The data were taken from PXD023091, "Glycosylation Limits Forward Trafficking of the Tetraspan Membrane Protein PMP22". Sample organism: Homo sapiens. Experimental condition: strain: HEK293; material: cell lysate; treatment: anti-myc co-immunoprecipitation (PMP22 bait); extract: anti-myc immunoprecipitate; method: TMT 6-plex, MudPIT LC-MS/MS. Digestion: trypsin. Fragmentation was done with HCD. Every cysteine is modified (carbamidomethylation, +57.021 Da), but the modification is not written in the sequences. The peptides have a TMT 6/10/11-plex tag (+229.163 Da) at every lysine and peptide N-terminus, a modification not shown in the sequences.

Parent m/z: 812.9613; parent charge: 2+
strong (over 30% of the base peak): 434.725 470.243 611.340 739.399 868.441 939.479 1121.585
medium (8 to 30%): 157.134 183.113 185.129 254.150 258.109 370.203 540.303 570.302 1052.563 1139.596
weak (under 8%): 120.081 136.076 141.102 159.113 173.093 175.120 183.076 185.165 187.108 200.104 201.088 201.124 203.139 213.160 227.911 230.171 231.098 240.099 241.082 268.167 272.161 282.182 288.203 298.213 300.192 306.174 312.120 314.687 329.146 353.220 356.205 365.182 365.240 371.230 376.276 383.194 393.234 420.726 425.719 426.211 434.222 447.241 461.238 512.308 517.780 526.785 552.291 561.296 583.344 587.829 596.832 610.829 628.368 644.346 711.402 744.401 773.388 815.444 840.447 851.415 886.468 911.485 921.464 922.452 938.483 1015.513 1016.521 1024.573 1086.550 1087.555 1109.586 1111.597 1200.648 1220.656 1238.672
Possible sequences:
1) YFAQEAISVLALA | very high, 99%
Chemical formula: C74[13C]4H122N15[15N]O21; Error: +0.3 ppm; Intensity explained: 67%; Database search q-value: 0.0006; Source protein: Serine/threonine-protein phosphatase 2A 65 kDa regulatory subunit A beta isoform (PPP2R1B, P30154); Neutral mass: 1623.908 Da; Stretches of unproven order: L10-A11, L12-A13
Annotation: 939.479 (b6), 868.441 (b5), 1121.585 (b8-H2O), 739.399 (b4), 611.340 (b3), 254.150 (int AIS-H2O), 540.303 (b2), 1139.596 (b8), 1052.563 (b7), 185.129 (y2-H2O), 183.113 (int IS-H2O), 258.109 (int QE), 1220.656 (b9-H2O), 393.234 (b1), 230.171 (cleaved tag), 840.447 (a5), 203.139 (y2), 187.108 (int SV), 911.485 (a6), 300.192 (int ISV), 201.124 (int IS), 159.113 (int SV-CO), 213.160 (int VL), 711.402 (a4), 1238.672 (b9), 120.081 (imm. F), 922.452 (b6-NH3), 851.415 (b5-NH3), 282.182 (int ISV-H2O), 329.146 (int AQE), 201.088 (int EA), 185.165 (int VL-CO), 512.308 (a2), 136.076 (imm. Y), 365.240 (a1), 1111.597 (a8), 272.161 (int AIS), 1024.573 (a7), 200.104 (int AQ), 921.464 (b6-H2O), 173.093 (int EA-CO), 371.230 (int AISV), 240.099 (int QE-H2O), 183.076 (int EA-H2O), 583.344 (a3), 298.213 (int LAL)